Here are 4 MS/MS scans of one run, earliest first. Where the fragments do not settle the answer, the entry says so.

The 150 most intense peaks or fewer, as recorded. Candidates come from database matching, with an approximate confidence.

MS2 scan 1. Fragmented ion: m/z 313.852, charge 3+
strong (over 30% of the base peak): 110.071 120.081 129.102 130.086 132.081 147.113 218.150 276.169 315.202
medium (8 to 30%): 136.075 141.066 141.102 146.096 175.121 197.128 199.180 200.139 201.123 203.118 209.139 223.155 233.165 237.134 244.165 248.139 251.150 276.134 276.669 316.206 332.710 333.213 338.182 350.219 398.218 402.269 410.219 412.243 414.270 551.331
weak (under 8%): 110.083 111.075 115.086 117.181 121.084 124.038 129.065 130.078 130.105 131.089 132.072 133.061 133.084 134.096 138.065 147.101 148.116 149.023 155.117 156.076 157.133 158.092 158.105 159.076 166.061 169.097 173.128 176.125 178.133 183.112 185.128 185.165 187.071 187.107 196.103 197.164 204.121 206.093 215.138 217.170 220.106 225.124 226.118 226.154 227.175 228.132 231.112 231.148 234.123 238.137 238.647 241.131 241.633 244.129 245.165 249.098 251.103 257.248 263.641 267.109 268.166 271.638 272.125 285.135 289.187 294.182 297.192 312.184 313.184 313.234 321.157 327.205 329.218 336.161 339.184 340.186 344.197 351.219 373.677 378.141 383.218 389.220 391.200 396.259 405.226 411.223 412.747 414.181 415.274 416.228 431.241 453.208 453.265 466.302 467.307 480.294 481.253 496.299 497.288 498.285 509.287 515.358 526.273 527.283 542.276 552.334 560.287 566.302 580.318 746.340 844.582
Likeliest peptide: [+57.0215]-AFLHVPAK, probability 85%
Modified residues: carbamidomethylation on the N-terminus; Formula: C45H70N12O10; Cleavages seen: 7 of 7; Source protein: Nidogen-1 (NID1, P14543)
Fragment matches: imm. H at 110.071, imm. H isotope at 111.075, imm. F at 120.081, imm. F isotope at 121.084, b1+ at 129.065, y1-H2O+ at 129.102, y1-NH3+ at 130.086, y1-H2O+ isotope at 130.105, y1-NH3+ isotope at 131.089, internal-PA-CO at 141.102, y1+ at 147.113, y1+ isotope at 148.116, y3++ at 158.105, internal-PA at 169.097, internal-VP at 197.128, y2-H2O+ at 200.139, y2-NH3+ at 201.123, internal-HV-CO at 209.139, y2+ at 218.150, internal-LH-CO at 223.155, internal-HV at 237.134, internal-HV isotope at 238.137, a2+ at 248.139, internal-LH at 251.150, b4++ at 263.641, internal-VPA at 268.166, b2+ at 276.134, y5++ at 276.169, y5++ isotope at 276.669, y3-H2O+ at 297.192, y6++ at 332.710, y6++ isotope at 333.213, internal-LHV at 350.219, internal-LHV isotope at 351.219, b3+ at 389.220, y4-H2O+ at 396.259, internal-FLH at 398.218, internal-HVPA at 405.226, y4+ at 414.270, y4+ isotope at 415.274, internal-FLHV at 497.288, a4+ at 498.285, b4+ at 526.273, y5+ at 551.331, y5+ isotope at 552.334

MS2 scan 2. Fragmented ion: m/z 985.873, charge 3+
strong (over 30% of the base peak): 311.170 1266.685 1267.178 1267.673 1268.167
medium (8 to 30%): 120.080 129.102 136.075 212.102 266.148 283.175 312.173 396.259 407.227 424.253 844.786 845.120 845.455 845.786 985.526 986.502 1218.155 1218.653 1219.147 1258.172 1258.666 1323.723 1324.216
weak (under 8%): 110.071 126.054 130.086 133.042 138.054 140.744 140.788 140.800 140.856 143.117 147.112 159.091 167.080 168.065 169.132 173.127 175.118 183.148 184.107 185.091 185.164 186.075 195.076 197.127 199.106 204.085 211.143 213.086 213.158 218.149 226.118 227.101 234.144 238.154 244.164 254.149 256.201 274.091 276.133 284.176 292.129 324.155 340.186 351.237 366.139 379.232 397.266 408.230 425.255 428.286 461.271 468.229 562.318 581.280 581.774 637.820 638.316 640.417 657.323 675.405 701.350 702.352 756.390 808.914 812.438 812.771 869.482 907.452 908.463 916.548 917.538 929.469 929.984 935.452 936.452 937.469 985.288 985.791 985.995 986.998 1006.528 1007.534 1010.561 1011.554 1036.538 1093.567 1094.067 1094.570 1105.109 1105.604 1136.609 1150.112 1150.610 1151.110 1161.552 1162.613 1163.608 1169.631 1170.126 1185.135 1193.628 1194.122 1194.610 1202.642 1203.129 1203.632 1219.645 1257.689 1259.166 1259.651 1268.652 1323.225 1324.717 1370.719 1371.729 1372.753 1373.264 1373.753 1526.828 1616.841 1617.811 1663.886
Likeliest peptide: [+57.0215]-GPVLPPESFVVLHRPNQDQILTNLSK, probability 70%
Fragment matches: imm. H at 110.071, imm. F at 120.080, y1-H2O+ at 129.102, y1-NH3+ at 130.086, y1+ at 147.112, internal-PV-CO at 169.132, internal-LP-CO at 183.148, a2+ at 184.107, internal-VL-CO at 185.164, internal-PV at 197.127, internal-PE-CO at 199.106, internal-LP at 211.143, b2+ at 212.102, internal-VL at 213.158, internal-PE at 227.101, y2+ at 234.144, a3+ at 283.175, a3+ isotope at 284.176, b3+ at 311.170, b3+ isotope at 312.173, internal-PPE at 324.155, a4+ at 396.259, a4+ isotope at 397.266, b4+ at 424.253, b4+ isotope at 425.255, y4+ at 461.271, y5+ at 562.318, internal-PPESFV at 657.323, y6+ at 675.405, y8+ at 916.548, y19++ at 1105.109, y19++ isotope at 1105.604, y20++ at 1169.631, y20++ isotope at 1170.126, y21++ at 1218.155, y21++ isotope at 1218.653, y21++ 2nd isotope at 1219.147, y21++ 3rd isotope at 1219.645, y22-H2O++ at 1257.689, y22-NH3++ at 1258.172, y22-NH3++ isotope at 1258.666, y22-NH3++ 2nd isotope at 1259.166, y22++ at 1266.685, y22++ isotope at 1267.178, y22++ 2nd isotope at 1267.673, y22++ 3rd isotope at 1268.167, y23++ at 1323.225, y23++ isotope at 1323.723, y23++ 2nd isotope at 1324.216, y23++ 3rd isotope at 1324.717, y12+ at 1370.719, y12+ isotope at 1371.729, y24++ at 1372.753, y24++ isotope at 1373.264, y13+ at 1526.828, y14+ at 1663.886

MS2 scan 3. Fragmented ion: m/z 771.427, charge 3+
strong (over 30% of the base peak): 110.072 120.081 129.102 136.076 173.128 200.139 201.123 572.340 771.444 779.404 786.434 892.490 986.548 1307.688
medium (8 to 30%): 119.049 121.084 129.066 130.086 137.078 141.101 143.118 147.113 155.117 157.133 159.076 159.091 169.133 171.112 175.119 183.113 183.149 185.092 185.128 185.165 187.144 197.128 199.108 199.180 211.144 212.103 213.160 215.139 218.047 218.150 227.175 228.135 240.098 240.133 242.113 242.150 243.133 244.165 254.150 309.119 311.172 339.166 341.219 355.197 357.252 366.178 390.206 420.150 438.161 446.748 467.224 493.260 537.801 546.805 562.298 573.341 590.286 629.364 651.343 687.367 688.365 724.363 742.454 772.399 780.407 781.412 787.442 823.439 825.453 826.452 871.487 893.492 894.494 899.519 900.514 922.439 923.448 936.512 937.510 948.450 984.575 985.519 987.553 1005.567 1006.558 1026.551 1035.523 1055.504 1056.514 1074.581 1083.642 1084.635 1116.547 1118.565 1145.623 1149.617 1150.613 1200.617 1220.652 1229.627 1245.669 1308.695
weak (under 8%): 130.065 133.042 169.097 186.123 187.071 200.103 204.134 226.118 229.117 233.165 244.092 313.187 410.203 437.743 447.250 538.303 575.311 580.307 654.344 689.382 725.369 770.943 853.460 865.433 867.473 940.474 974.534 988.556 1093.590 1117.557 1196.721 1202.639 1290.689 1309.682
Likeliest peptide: DIHTLAQLISAYSLVDPEKAK, probability 90%
Modified residues: none; Formula: C104H170N26O33; Cleavages seen: 17 of 20
Fragment matches: imm. H at 110.072, y1-H2O+ at 129.102, y1-NH3+ at 130.086, imm. Y at 136.076, imm. Y isotope at 137.078, y1+ at 147.113, y2-H2O+ at 200.139, a2+ at 201.123, y2+ at 218.150, b2+ at 229.117, internal-LAQ at 313.187, internal-PEK at 355.197, b3+ at 366.178, b7++ at 390.206, b8-H2O++ at 437.743, b8++ at 446.748, b8++ isotope at 447.250, b4+ at 467.224, b10-H2O++ at 537.801, b10-H2O++ isotope at 538.303, b10++ at 546.805, b5-H2O+ at 562.298, y5+ at 572.340, y5+ isotope at 573.341, y10++ at 575.311, b5+ at 580.307, b6+ at 651.343, y12++ at 654.344, y6+ at 687.367, y6+ isotope at 688.365, b7+ at 779.404, b7+ isotope at 780.407, b7+ 2nd isotope at 781.412, y7+ at 786.434, y7+ isotope at 787.442, b8+ at 892.490, b8+ isotope at 893.492, b8+ 2nd isotope at 894.494, y8+ at 899.519, y8+ isotope at 900.514, y9+ at 986.548, y9+ isotope at 987.553, y9+ 2nd isotope at 988.556, b9+ at 1005.567, b11-H2O+ at 1145.623, y10+ at 1149.617, y10+ isotope at 1150.613, y11-H2O+ at 1202.639, y11+ at 1220.652, y12+ at 1307.688, y12+ isotope at 1308.695

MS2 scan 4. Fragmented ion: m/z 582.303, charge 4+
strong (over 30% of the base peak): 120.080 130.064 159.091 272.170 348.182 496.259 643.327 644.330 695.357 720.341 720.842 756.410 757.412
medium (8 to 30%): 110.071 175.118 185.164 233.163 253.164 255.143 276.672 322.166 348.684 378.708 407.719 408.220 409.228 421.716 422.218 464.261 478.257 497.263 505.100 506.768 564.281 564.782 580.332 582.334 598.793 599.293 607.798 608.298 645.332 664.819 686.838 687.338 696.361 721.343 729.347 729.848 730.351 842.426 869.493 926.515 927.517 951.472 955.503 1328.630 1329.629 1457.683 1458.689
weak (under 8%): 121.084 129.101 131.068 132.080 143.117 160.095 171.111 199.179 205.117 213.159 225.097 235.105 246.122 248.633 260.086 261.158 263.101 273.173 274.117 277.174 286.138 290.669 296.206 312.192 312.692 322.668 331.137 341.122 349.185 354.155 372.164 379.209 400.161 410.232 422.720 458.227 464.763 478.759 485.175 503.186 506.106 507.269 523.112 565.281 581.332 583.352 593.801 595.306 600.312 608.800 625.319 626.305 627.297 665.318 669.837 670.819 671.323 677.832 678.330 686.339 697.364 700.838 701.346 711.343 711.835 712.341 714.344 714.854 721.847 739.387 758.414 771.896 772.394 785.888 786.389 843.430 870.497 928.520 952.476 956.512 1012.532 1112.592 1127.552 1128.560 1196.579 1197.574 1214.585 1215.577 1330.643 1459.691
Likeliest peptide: [+26.0157]-IRFHDFLGDSWGILFSHPR, probability 80%
Fragment matches: imm. H at 110.071, imm. F at 120.080, imm. F isotope at 121.084, internal-LG-CO at 143.117, imm. W at 159.091, imm. W isotope at 160.095, internal-LG at 171.111, y1+ at 175.118, y3++ at 205.117, internal-SH at 225.097, internal-FL-CO at 233.163, internal-FS at 235.105, internal-SW-CO at 246.122, y4++ at 248.633, y2-NH3+ at 255.143, internal-GDS at 260.086, internal-FL at 261.158, internal-DF at 263.101, y2+ at 272.170, y2+ isotope at 273.173, internal-SW at 274.117, internal-LGD at 286.138, b4++ at 290.669, b2+ at 296.206, y5++ at 322.166, y5++ isotope at 322.668, internal-SWG at 331.137, b5++ at 348.182, b5++ isotope at 348.684, b5++ 2nd isotope at 349.185, internal-FSH-H2O at 354.155, internal-FSH at 372.164, y6++ at 378.708, y6++ isotope at 379.209, internal-FHD at 400.161, y3+ at 409.228, y3+ isotope at 410.232, b6++ at 421.716, b6++ isotope at 422.218, b6++ 2nd isotope at 422.720, b7++ at 478.257, b7++ isotope at 478.759, y4+ at 496.259, y4+ isotope at 497.263, b8++ at 506.768, b8++ isotope at 507.269, b9++ at 564.281, b9++ isotope at 564.782, b9++ 2nd isotope at 565.281, b4+ at 580.332, b4+ isotope at 581.332, b10-H2O++ at 598.793, b10-H2O++ isotope at 599.293, y10++ at 600.312, b10++ at 607.798, b10++ isotope at 608.298, b10++ 2nd isotope at 608.800, y5-H2O+ at 625.319, y5-NH3+ at 626.305, y5+ at 643.327, y5+ isotope at 644.330, y5+ 2nd isotope at 645.332, y12-NH3++ at 677.832, y12-NH3++ isotope at 678.330, y12++ at 686.339, b5+ at 695.357, b5+ isotope at 696.361, b5+ 2nd isotope at 697.364, b11++ at 700.838, b11++ isotope at 701.346, b12-H2O++ at 720.341, b12-H2O++ isotope at 720.842, b12-H2O++ 2nd isotope at 721.343, b12-H2O++ 3rd isotope at 721.847, b12++ at 729.347, b12++ isotope at 729.848, b12++ 2nd isotope at 730.351, y6-NH3+ at 739.387, y6+ at 756.410, y6+ isotope at 757.412, y6+ 2nd isotope at 758.414, b13++ at 785.888, b13++ isotope at 786.389, b6+ at 842.426, b6+ isotope at 843.430, y7+ at 869.493, y7+ isotope at 870.497, y8+ at 926.515, a7+ at 927.517, a7+ isotope at 928.520, b7+ at 955.503, b7+ isotope at 956.512, b8+ at 1012.532, y9+ at 1112.592, b9+ at 1127.552, b9+ isotope at 1128.560, b10-H2O+ at 1196.579, b10-H2O+ isotope at 1197.574, b10+ at 1214.585, b12+ at 1457.683, b12+ isotope at 1458.689, b12+ 2nd isotope at 1459.691

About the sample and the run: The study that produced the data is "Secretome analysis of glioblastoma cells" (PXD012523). Species sampled: Homo sapiens. The study asks which proteins glioblastoma cells secrete under hypoxia in a PERK-dependent way. Conditioned serum-free media from LN308 cells were collected after 72 h under hypoxia or normoxia, with or without the PERK inhibitor GSK2606414, and analysed by label-free shotgun proteomics. Sample conditions: strain: LN308 glioblastoma cell line; material: conditioned medium (secretome); medium: serum-free DMEM; extract: ethanol-precipitated proteins, tryptic digest. Proteins were subjected to digestion with trypsin. Fragmentation by HCD; spectra measured on Q Exactive.